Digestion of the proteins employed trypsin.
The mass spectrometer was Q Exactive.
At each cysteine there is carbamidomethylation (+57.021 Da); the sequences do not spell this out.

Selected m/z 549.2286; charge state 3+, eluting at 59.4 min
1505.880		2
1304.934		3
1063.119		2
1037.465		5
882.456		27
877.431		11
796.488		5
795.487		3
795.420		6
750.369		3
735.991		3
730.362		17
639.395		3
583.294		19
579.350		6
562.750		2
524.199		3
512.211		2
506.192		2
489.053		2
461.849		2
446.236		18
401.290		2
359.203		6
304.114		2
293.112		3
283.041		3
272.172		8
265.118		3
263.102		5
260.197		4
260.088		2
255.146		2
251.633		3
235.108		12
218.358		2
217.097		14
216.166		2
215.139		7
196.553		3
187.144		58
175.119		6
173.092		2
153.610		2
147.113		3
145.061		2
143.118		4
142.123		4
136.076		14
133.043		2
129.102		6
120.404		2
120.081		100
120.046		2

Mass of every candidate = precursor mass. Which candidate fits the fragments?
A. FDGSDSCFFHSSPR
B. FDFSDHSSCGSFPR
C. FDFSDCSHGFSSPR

Best fit: A
How many b and y ions does each candidate match? 10 for A, 3 for B and 5 for C.

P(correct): 99%
Explained peaks: F immonium at 120.08 | C(cam) immonium at 133.04 | int. GS at 145.06 | y1 at 175.12 | a2 at 235.11 | y2-NH3 at 255.15 | int. DGS at 260.09 | b2 at 263.10 | y2 at 272.17 | y3 at 359.20 | y4 at 446.24 | y9++ at 562.75 | y5 at 583.29 | y6 at 730.36 | y7 at 877.43 | y8 at 1037.47